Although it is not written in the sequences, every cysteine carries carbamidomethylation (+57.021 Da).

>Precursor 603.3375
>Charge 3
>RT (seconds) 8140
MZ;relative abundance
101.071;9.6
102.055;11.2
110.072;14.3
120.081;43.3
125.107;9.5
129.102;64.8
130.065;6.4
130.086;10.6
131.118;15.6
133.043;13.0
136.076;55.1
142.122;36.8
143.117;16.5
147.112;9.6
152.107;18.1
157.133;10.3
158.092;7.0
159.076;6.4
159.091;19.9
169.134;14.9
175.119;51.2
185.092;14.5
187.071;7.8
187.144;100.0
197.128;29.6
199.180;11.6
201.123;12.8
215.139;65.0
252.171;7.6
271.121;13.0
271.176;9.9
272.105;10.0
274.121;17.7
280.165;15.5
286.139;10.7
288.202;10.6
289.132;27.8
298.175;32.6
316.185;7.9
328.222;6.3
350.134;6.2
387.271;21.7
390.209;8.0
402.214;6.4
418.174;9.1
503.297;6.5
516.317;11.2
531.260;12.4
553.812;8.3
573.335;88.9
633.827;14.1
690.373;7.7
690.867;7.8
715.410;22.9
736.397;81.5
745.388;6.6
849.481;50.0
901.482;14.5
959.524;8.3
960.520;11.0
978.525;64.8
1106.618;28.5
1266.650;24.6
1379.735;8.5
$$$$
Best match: LTTLLCKELYGEVIR
How sure: 99%
Close rivals: none
PTMs: only the fixed ones
Elemental formula: C81H138N20O24S
Error: -0.4 ppm
Bonds covered: 13 of 14
Source protein: Phosphatidylinositol 3,4,5-trisphosphate 5-phosphatase 1 (INPP5D, Q92835)
Location: 212-226
Organism: Homo sapiens
Observed mass: 1806.991 Da
Explained peaks:
m/z 187.14: a2
m/z 573.34: y5
m/z 736.40: y6
m/z 215.14: b2
m/z 978.53: y8
m/z 136.08: Y immonium
m/z 175.12: y1
m/z 849.48: y7
m/z 298.18: b3-H2O
m/z 197.13: b2-H2O
m/z 1106.62: y9
m/z 289.13: int(CK)
m/z 1266.65: y10
m/z 387.27: y3
m/z 274.12: int(LC)
m/z 633.83: y10++
m/z 133.04: C(cam) immonium
m/z 531.26: int(LCKE)
m/z 102.06: E immonium
m/z 516.32: y4
m/z 960.52: y8-H2O
m/z 286.14: int(GEV)
m/z 288.20: y2
m/z 271.18: y2-NH3
m/z 418.17: int(CKE)
m/z 1379.74: y11
m/z 959.52: b8
m/z 553.81: y9++
m/z 316.19: b3
m/z 187.07: int(GE)
m/z 690.37: y11++
m/z 158.09: y1-NH3
m/z 402.21: int(LCK)
m/z 159.08: int(GE-CO)
m/z 328.22: int(TLL)
m/z 350.13: int(YGE)

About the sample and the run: Source organism: Homo sapiens. Sample conditions: material: peripheral blood mononuclear cells; treatment: inflammatory stimulation; extract: nuclear proteins; method: Q Exactive LC-MS/MS. Proteins were cut into peptides with trypsin. Fragmentation was carried out by HCD.